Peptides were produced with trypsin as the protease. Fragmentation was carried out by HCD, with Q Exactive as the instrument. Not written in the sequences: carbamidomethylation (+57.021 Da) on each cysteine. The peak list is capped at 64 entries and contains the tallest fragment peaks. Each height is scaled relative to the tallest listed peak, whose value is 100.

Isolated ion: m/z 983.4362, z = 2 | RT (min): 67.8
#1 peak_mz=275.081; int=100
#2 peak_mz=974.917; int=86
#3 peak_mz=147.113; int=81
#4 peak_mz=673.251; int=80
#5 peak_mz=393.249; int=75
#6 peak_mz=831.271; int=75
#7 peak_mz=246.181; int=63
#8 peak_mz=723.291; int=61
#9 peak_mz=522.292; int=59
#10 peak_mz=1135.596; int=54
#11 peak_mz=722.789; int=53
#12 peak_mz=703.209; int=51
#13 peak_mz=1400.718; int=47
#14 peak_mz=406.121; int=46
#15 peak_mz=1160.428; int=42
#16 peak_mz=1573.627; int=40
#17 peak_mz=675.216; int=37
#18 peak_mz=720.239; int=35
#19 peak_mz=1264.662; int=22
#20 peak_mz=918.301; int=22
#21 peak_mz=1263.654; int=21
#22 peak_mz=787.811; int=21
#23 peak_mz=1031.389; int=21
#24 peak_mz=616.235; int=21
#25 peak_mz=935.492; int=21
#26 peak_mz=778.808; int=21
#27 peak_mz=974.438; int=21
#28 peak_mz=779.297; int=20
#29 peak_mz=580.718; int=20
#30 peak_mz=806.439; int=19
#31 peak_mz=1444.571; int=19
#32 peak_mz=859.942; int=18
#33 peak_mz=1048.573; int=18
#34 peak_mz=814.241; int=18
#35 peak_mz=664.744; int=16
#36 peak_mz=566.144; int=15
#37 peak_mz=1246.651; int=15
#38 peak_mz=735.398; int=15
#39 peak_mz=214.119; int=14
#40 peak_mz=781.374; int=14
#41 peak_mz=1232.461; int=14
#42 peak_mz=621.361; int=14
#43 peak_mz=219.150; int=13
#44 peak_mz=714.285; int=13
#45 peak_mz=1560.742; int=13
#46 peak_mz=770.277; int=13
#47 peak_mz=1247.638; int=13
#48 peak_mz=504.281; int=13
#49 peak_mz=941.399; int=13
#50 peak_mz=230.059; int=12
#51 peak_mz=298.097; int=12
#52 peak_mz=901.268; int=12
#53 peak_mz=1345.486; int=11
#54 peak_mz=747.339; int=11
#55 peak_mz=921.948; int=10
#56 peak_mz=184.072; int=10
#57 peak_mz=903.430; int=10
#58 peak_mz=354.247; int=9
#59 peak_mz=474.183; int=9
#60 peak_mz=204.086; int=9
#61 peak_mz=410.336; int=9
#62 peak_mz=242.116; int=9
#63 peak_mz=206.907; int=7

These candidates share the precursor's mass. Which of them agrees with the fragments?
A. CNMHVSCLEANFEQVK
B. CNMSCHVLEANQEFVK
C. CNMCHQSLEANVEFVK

C. Match counts for b and y ions: 6 for A, 11 for B and 28 for C.

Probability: 99%
Peak assignments: y1 147.113, int(NV) 214.119, y2 246.181, b2 275.081, int(CH) 298.097, y3 393.249, b3 406.121, y4-H2O 504.281, y4 522.292, b4 566.144, b9++ 580.718, b10++ 616.235, y5 621.361, b11-NH3++ 664.744, b11++ 673.251, a5 675.216, b5 703.209, b12-NH3++ 714.285, b12++ 722.789, b12++ isotope 723.291, y6 735.398, b13-NH3++ 778.808, y7 806.439, b6-NH3 814.241, b6 831.271, b7-NH3 901.268, y15++ 903.430, b7 918.301, y8 935.492, precursor-H2O++ 974.438, precursor-NH3++ 974.917, b8 1031.389, y9 1048.573, y10 1135.596, b9 1160.428, y11 1263.654, y11 isotope 1264.662, y12 1400.718, b12 1444.571, y13 1560.742, b13 1573.627